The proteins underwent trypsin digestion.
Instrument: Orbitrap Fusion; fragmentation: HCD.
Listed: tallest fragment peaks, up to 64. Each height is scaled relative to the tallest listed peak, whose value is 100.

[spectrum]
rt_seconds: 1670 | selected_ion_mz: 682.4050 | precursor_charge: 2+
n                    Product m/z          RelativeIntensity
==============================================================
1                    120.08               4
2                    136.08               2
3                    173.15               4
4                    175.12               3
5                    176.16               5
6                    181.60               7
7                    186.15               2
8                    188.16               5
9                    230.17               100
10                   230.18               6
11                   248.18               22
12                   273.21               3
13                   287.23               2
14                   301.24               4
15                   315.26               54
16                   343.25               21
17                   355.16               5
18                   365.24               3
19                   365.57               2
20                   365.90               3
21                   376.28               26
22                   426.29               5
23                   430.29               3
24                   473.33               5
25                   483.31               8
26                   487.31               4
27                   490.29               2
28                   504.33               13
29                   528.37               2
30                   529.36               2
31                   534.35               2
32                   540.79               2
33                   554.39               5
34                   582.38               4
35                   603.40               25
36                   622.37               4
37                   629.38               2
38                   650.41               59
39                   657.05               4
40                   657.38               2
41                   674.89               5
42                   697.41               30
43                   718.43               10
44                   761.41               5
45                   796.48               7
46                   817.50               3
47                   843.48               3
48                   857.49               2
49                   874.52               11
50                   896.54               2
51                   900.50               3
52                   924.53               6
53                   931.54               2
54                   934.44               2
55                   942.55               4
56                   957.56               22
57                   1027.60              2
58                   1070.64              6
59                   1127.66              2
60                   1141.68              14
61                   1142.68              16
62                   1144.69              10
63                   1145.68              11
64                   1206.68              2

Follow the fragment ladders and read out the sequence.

Precursor m/z 682.4050 at 2+ works out to 1362.795 Da neutral mass.

y ions, from the C-terminus, starting at water plus a proton (19.018):
y1 376.28: +357.26 = K(+229.16)
y2 504.33: +128.05 = Q
y3 603.40: +99.07 = V
y4 718.43: +115.03 = D
y5 817.50: +99.07 = V
y6 874.52: +57.02 = G
Between the last y ion and the whole peptide (MH+): 489.28 = tentatively L/I + M(+15.99), or P + Y, after taking off the terminal +229.16, order unknown

In the b series, reading runs from the N-terminus and begins at a proton (1.007):
b1 343.25: +342.24 = L/I with the terminal +229.16
b2 490.29: +147.04 = M(+15.99)
b ion 761.41: +271.12 = tentatively D + R, order unknown
Subtracting water and the last b ion from MH+: 584.38 = a gap of unknown composition

The spectrum is assigned to (+229.16)-IM(+15.99)GVDVQK(+229.16), calculated mass 1362.795 Da. The masses do not tell L from I, so that choice is not read from the ladders.

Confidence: confident, 99%
Assignments: intact tag 230.17, a1 315.26, b1 343.25, y1 376.28, b2-64 426.29, b3-64 483.31, y2-17 487.31, b2 490.29, y2 504.33, b4-64 582.38, y3 603.40, parent-64^2 650.41, b5-64 697.41, y4 718.43, b5 761.41, b6-64 796.48, y5 817.50, y6-17 857.49, y6 874.52, b7-64 924.53, y7-64 957.56